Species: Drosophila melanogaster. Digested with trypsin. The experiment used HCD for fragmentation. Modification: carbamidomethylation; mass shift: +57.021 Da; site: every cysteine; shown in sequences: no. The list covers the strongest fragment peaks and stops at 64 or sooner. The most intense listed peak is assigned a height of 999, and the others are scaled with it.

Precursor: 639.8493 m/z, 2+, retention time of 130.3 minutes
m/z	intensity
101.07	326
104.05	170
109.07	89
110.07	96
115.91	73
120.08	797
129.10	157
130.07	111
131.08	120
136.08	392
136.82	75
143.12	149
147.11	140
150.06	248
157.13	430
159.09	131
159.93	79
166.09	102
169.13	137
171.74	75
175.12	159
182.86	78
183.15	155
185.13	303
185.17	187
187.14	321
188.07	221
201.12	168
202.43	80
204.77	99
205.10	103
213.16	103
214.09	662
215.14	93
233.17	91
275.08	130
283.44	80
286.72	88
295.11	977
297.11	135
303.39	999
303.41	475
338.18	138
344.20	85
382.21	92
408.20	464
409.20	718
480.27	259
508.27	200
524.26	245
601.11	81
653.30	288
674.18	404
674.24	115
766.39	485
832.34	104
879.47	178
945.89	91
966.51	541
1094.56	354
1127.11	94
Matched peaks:
175.12	y1
338.18	y2
524.26	y3
653.30	y4
766.39	y5
879.47	y6
966.51	y7
1094.56	y8
185.13	b2
382.21	b4-H2O
157.13	a2
101.07	Imm-Q
136.08	Imm-Y
159.09	Imm-W
Possible sequences:
1. AIQSLLEWYR (prob. 0.99)
Molecular formula: C60H91N15O16
Mass error: +5.6 ppm
Matched intensity: 28%
Cleavages seen: 8 of 9
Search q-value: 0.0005
Organism: Drosophila melanogaster
Neutral mass: 1277.684 Da
Order not shown by the fragments: A1-I2